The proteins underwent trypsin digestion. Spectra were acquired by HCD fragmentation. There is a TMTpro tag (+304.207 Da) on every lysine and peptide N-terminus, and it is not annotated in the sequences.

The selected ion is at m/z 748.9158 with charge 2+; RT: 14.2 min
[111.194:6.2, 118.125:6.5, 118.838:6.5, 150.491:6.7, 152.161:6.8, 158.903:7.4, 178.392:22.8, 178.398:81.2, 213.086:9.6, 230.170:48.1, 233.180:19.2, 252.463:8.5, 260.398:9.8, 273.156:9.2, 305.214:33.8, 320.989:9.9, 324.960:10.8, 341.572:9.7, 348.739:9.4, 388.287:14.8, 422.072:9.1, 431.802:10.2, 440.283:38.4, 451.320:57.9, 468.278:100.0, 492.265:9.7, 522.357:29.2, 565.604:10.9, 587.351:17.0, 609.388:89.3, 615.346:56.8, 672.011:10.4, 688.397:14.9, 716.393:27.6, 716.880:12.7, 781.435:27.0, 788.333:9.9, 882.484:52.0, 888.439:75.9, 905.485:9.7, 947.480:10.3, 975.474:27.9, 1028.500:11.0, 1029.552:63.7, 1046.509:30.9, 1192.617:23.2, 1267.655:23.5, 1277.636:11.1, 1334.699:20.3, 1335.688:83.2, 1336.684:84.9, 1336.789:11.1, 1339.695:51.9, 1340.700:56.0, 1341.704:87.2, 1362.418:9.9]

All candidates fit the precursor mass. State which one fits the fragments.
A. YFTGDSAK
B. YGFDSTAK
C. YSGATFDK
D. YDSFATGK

Result: A, YFTGDSAK. Count of matched b and y ions: 12 for A, 6 for B, 4 for C and 6 for D.

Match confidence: almost certain
Fragment assignments: 468.278 -> b1 | 609.388 -> y3 | 888.439 -> b5 | 1029.552 -> y7 | 451.320 -> y1 | 615.346 -> b2 | 882.484 -> y6 | 440.283 -> a1 | 305.214 -> cleaved tag | 1046.509 -> b7 | 522.357 -> y2 | 975.474 -> b6 | 716.393 -> b3 | 781.435 -> y5 | 587.351 -> a2 | 688.397 -> a3 | 1028.500 -> b7-H2O | 947.480 -> a6